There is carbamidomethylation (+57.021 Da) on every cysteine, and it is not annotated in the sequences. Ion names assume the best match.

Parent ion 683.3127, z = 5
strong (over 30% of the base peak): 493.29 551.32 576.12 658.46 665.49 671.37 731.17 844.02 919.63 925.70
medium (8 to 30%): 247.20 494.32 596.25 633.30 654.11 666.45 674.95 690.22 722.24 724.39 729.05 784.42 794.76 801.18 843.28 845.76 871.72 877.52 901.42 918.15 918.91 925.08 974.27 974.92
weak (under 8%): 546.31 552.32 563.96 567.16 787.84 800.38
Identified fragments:
y4 493.29
y4++ 247.20
y7 784.42
y15++ 871.72
b18+++ 729.05
b20+++ 800.38
b25+++ 974.27
b8-H2O or b22+++ 877.52
y4 13C 494.32
Proposed peptides:
1. SCHGR[+6.0201]PPPQHFYNSEHM[+15.9949]VSQETSGFPSQR[+6.0201] | about even
Measured neutral mass: 3411.527 Da

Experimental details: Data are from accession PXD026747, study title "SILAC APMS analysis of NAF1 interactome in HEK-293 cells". The biological material was derived from Homo sapiens. Sample conditions: strain: Flp-In T-REx 293; material: cells; time: 3 h induction. Proteolysis: trypsin. Mass spectrometer used: LTQ Orbitrap Elite. Fragment masses are of low resolution, good to about 0.5 m/z.